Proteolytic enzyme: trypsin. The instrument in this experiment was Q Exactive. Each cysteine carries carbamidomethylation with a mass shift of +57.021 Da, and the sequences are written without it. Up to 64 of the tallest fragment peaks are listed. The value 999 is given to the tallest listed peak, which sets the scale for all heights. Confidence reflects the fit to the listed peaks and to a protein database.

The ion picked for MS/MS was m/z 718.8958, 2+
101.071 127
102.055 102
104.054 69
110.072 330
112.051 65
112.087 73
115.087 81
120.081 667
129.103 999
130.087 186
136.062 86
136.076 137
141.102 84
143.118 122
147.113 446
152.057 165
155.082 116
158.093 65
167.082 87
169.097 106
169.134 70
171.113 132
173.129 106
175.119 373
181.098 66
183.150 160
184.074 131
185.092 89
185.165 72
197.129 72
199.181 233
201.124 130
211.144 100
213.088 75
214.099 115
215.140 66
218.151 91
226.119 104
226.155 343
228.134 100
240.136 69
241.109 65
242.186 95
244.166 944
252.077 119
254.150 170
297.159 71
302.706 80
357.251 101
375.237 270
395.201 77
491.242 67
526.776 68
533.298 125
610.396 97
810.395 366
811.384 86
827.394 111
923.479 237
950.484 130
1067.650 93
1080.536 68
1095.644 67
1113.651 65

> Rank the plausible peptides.
GLHRS[Phospho]PVPGVLPK
Confidence: secure, 99%

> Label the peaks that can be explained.
147.11 [y1], 244.17 [y2], 357.25 [y3], 610.40 [y6], 171.11 [b2], 827.39 [b7], 491.24 [b9^2], 1080.54 [b10], 129.10 [y1-18], 130.09 [y1-17], 226.16 [y2-18], 533.30 [b5-98], 1095.64 [b11-98], 143.12 [a2], 254.15 [int(VPG)], 110.07 [imm. H], 112.09 [imm. R-17]

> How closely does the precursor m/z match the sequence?
The theoretical m/z is 718.8923, which gives an error of +4.8 ppm.